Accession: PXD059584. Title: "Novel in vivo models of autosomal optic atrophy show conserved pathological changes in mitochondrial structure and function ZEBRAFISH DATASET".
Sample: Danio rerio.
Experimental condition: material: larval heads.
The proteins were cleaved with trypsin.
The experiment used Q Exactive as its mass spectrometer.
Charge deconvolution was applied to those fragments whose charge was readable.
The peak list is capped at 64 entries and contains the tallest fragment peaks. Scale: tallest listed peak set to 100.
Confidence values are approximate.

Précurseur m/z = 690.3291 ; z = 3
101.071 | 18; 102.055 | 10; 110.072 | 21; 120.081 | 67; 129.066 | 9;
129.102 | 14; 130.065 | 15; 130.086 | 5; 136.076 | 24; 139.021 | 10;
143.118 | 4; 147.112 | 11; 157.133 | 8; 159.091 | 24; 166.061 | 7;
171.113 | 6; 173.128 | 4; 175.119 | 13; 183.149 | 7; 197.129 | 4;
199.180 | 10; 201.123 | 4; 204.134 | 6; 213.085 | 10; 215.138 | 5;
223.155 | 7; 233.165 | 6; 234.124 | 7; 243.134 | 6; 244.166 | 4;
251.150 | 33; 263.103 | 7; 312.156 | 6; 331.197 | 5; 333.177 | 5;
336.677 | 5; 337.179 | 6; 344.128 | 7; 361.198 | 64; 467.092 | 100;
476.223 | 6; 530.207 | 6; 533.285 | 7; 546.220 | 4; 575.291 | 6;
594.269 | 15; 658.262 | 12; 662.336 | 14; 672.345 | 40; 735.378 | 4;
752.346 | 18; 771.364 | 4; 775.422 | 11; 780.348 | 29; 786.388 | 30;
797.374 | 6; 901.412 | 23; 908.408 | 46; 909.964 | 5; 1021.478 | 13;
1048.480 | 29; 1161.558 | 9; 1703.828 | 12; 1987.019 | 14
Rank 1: LHPDMWQIFDNPVDWR
Probability correct: 99%
Chemical formula: C96H133N25O25S
Precursor error: +1.4 ppm
Share of listed intensity explained: 59%
Bonds covered: 12 of 15
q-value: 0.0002
Protein match: procollagen-lysine 5-dioxygenase (plod3, A3KNH4)
Location: 517-532
Species: Danio rerio
Fragment assignments:
  175.119 y1+
  361.198 y2+
  476.223 y3+
  575.291 y4+
  672.345 y5+
  336.677 y5++
  786.388 y6+
  901.412 y7+
  1048.480 y8+
  1161.558 y9+
  251.150 b2+
  594.269 b5+
  780.348 b6+
  908.408 b7+
  1021.478 b8+
  797.374 b13++
  223.155 a2+
  197.129 int. PV
  213.085 int. PD
  263.103 int. FD
  312.156 int. PVD
  344.128 int. PDM
  530.207 int. PDMW
  658.262 int. PDMWQ
  101.071 immonium Q
  110.072 immonium H
  120.081 immonium F
  159.091 immonium W